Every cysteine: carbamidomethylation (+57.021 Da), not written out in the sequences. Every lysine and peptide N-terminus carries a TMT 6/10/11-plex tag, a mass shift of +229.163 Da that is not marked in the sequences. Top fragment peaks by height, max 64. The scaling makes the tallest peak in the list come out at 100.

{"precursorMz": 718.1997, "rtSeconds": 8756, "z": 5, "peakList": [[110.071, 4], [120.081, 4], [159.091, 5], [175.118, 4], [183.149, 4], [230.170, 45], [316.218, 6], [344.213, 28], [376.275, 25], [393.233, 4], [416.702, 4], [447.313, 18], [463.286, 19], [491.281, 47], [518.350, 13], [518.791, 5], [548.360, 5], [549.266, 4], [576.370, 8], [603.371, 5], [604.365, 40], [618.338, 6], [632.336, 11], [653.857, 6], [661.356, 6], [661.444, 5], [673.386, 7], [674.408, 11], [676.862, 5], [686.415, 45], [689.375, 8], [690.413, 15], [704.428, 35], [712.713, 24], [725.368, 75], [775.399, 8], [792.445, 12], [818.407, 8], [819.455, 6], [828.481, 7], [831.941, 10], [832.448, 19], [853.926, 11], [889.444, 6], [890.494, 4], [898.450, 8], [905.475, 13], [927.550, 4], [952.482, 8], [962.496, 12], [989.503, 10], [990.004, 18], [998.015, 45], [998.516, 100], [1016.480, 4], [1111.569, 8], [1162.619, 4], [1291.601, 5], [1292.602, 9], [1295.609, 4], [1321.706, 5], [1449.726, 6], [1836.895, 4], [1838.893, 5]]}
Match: LSFSQPPPEQVVPGPGSVPTPSHFQVLTAK
How sure: 60%
Observed mass: 3585.962 Da
Fragment assignments: 230.170: cleaved tag, 376.275: y(1), 447.313: y(2), 792.445: b(5), 661.444: y(4), 548.360: y(3), 110.071: Imm-H, 890.494: y(15)-H2O++, 120.081: Imm-F

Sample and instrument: Organism: Sus scrofa domesticus. Sample details: material: lung tissue; tmt mix: control and hydrogen sulfide inhalation lung samples; fraction: fraction 4. The digest was prepared with trypsin. Recorded with HCD fragmentation (instrument: Orbitrap Fusion Lumos).